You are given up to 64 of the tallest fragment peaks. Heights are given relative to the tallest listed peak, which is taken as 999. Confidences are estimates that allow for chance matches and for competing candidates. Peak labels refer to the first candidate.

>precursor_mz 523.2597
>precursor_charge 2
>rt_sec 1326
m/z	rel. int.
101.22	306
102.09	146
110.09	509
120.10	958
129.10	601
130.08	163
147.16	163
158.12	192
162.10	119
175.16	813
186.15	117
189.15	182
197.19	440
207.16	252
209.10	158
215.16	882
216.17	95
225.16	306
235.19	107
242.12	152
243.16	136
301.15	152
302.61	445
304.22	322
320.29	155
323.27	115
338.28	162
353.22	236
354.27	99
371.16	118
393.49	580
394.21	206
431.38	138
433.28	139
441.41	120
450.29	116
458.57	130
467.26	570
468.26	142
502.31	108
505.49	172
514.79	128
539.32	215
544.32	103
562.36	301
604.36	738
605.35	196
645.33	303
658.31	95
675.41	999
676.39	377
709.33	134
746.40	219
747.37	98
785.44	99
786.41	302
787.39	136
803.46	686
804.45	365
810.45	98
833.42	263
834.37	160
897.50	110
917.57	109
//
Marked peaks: 175.16: y1; 304.22: y2; 467.26: y3; 604.36: y4; 302.61: y4²⁺; 675.41: y5; 338.28: y5²⁺; 803.46: y6; 243.16: b2; 371.16: b3; 158.12: y1-NH3; 450.29: y3-NH3; 658.31: y5-NH3; 785.44: y6-H2O; 225.16: b2-H2O; 353.22: b3-H2O; 562.36: b5-NH3; 215.16: a2; 110.09: Imm-H; 468.26: y3+i; 605.35: y4+i; 676.39: y5+i; 804.45: y6+i
Sequence: ELQAHYER (99%)
PTMs: none
Molecular formula: C45H68N14O15
Mass error: +5.7 ppm
Intensity explained: 51%
Backbone bonds with an ion: 6 of 7
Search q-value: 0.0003
From protein: 2-oxoisovalerate dehydrogenase subunit alpha (Tb10.70.7550, Q38CH4)
Location: 402-409
Order taken from the database: E1-L2

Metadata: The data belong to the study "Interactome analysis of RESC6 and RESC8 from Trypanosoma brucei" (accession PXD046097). The sample under study is from Trypanosoma brucei. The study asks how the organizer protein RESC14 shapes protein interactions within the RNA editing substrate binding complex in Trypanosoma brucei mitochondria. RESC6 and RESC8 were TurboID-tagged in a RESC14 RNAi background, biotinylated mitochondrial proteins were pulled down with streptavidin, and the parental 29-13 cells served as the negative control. For digestion, trypsin was used. MS2 spectra: HCD, acquired on Orbitrap Fusion Lumos. Expect fragment mass errors of up to 0.5 m/z.